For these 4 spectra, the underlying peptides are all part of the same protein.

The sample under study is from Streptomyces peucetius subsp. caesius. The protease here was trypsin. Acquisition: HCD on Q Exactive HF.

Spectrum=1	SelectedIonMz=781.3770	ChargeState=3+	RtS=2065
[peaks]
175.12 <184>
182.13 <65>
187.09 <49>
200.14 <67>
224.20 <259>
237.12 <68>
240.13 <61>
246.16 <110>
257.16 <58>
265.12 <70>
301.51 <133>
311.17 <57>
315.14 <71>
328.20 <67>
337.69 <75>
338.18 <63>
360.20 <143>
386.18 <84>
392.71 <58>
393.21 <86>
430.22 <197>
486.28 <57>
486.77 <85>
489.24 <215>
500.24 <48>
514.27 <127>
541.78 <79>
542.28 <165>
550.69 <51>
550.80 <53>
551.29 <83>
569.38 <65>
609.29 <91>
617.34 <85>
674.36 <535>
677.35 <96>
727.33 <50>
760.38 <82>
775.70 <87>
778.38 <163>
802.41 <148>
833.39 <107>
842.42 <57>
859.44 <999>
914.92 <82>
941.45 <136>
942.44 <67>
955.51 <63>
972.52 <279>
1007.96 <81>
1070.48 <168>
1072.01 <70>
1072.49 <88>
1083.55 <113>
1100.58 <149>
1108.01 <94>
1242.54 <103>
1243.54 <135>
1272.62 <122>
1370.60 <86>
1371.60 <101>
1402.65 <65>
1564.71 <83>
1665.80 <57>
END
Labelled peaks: 175.12 = y1 +R | 246.16 = y2 +A | 360.20 = y3 +N | 489.24 = y4 +E | 617.34 = y5 +K | 674.36 = y6 +G | 337.69 = y6++ | 802.41 = y7 +Q | 859.44 = y8 +G | 430.22 = y8++ | 972.52 = y9 +L | 486.77 = y9++ | 1100.58 = y10 +Q | 550.80 = y10++ | 1272.62 = y12 +GD | 1564.71 = y14 +YE | 1665.80 = y15 +T | 833.39 = y15++ | 914.92 = y16++ +Y | 1007.96 = y17++ +W | 1072.01 = y19++ +GA | 200.14 = b2 +KA | 257.16 = b3 +G | 328.20 = b4 +A | 514.27 = b5 +W | 677.35 = b6 +Y | 778.38 = b7 +T | 941.45 = b8 +Y | 1070.48 = b9 +E | 1242.54 = b11 +GD | 1370.60 = b12 +Q | 392.71 = y7-H2O++ | 393.21 = y7-NH3++ | 842.42 = y8-NH3 | 955.51 = y9-NH3 | 1083.55 = y10-NH3 | 541.78 = y10-H2O++ | 542.28 = y10-NH3++ | 182.13 = b2-H2O | 240.13 = b3-NH3 | 311.17 = b4-NH3 | 760.38 = b7-H2O | 486.28 = a5 | 775.70 = parent-NH3+++ | 237.12 = int. YT-CO | 265.12 = int. YT | 315.14 = int. GAW | 386.18 = int. AGAW | 1243.54 = b11 iso1 | 1371.60 = b12 iso1
Possible peptides:
1. KAGAWYTYEGDQLGQGKENAR (0.99)

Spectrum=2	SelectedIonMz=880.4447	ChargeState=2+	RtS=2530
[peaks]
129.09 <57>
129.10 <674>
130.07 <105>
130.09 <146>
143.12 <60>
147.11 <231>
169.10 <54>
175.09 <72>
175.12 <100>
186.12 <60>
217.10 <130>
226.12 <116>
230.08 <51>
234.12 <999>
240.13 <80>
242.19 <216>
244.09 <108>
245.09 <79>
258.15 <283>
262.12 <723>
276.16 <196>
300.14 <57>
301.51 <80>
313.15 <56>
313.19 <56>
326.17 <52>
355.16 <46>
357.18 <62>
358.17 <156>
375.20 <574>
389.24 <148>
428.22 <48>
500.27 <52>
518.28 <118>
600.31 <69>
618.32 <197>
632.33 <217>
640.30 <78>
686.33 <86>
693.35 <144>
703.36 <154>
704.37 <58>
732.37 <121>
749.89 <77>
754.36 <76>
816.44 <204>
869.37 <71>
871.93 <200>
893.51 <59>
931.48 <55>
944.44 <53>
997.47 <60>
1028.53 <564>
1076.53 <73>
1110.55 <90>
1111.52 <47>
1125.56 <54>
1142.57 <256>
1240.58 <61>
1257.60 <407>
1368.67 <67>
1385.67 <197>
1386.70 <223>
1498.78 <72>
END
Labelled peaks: 147.11 = y1 +K | 276.16 = y2 +E | 389.24 = y3 +I | 518.28 = y4 +E | 632.33 = y5 +N | 703.36 = y6 +A | 816.44 = y7 +L | 931.48 = y8 +D | 1028.53 = y9 +P | 1142.57 = y10 +N | 1257.60 = y11 +D | 693.35 = y12++ +K | 1498.78 = y13 +L | 749.89 = y13++ | 262.12 = b2 +NF | 375.20 = b3 +L | 618.32 = b5 +KD | 732.37 = b6 +N | 944.44 = b8 +PD | 686.33 = b12++ | 129.10 = y1-H2O | 130.09 = y1-NH3 | 258.15 = y2-H2O | 500.27 = y4-H2O | 1125.56 = y10-NH3 | 1240.58 = y11-NH3 | 1368.67 = y12-NH3 | 245.09 = b2-NH3 | 358.17 = b3-NH3 | 600.31 = b5-H2O | 1110.55 = b10-H2O | 234.12 = a2 | 704.37 = a6 | 871.93 = parent-NH3++ | 230.08 = int. DN | 242.19 = int. LK | 244.09 = int. NE | 326.17 = int. PDL | 428.22 = int. LANE | 640.30 = int. PDLANE
Possible peptides:
1. NFLKDNPDLANEIEK (0.99)

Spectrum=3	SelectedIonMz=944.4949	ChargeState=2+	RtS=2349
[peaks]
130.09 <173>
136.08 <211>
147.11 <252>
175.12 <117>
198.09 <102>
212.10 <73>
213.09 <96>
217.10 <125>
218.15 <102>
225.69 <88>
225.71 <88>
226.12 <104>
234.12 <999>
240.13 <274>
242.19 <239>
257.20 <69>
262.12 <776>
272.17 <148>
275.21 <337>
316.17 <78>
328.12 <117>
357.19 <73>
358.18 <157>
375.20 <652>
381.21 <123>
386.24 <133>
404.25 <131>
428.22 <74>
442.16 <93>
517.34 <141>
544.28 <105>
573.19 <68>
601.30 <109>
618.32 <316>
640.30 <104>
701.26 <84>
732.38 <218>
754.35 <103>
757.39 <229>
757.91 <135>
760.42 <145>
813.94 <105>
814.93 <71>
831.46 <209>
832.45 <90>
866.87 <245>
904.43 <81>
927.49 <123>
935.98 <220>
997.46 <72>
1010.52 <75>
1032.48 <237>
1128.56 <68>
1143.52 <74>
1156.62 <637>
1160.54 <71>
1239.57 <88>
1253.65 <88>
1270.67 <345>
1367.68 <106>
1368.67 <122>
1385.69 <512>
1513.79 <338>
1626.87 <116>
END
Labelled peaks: 147.11 = y1 +K | 275.21 = y2 +K | 404.25 = y3 +E | 517.34 = y4 +I | 760.42 = y6 +NE | 831.46 = y7 +A | 1156.62 = y10 +PDL | 1270.67 = y11 +N | 1385.69 = y12 +D | 1513.79 = y13 +K | 757.39 = y13++ | 1626.87 = y14 +L | 813.94 = y14++ | 262.12 = b2 +NF | 375.20 = b3 +L | 618.32 = b5 +KD | 732.38 = b6 +N | 1128.56 = b10 | 130.09 = y1-NH3 | 257.20 = y2-H2O | 386.24 = y3-H2O | 1253.65 = y11-NH3 | 1367.68 = y12-H2O | 1368.67 = y12-NH3 | 357.19 = b3-H2O | 358.18 = b3-NH3 | 601.30 = b5-NH3 | 234.12 = a2 | 935.98 = parent-NH3++ | 212.10 = int. NP | 213.09 = int. PD | 242.19 = int. LK | 640.30 = int. PDLANE
Possible peptides:
1. NFLKDNPDLANEIEKK (0.99)

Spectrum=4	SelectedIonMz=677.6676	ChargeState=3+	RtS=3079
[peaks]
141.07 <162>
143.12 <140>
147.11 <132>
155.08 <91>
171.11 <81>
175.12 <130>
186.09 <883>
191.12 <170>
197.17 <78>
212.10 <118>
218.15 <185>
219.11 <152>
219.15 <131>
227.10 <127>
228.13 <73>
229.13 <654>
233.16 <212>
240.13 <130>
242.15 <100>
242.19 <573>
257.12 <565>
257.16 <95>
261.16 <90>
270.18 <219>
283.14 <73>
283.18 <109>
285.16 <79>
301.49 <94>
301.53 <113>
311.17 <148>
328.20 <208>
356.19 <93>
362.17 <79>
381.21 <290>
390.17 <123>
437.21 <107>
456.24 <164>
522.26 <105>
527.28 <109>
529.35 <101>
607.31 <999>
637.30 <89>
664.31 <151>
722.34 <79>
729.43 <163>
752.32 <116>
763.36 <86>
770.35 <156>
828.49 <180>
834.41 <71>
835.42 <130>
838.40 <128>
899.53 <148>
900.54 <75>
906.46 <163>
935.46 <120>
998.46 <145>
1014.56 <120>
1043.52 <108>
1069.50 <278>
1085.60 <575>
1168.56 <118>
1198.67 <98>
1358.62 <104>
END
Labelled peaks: 147.11 = y1 +K | 218.15 = y2 +A | 381.21 = y3 +Y | 607.31 = y5 +PE | 722.34 = y6 +D | 835.42 = y7 +L | 906.46 = y8 +A | 1043.52 = y9 +H | 522.26 = y9++ | 1358.62 = y12 +DAE | 838.40 = y15++ +AFV | 186.09 = b3 +AGG | 257.12 = b4 +A | 356.19 = b5 +V | 229.13 = a4 | 328.20 = a5 | 228.13 = int. GAV | 242.15 = int. AVA | 285.16 = int. GGAV | 362.17 = int. FVD | 390.17 = int. PEY | 437.21 = int. HALD
Possible peptides:
1. AGGAVAFVDAEHALDPEYAK (0.99)

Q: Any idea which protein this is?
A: Protein RecA (recA, A0ABY6IDK2).

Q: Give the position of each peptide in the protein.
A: AGGAVAFVDAEHALDPEYAK (86-105), KAGAWYTYEGDQLGQGKENAR (286-306), NFLKDNPDLANEIEK (307-321), NFLKDNPDLANEIEKK (307-322).

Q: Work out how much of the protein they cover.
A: Coverage 15% (57/374 residues).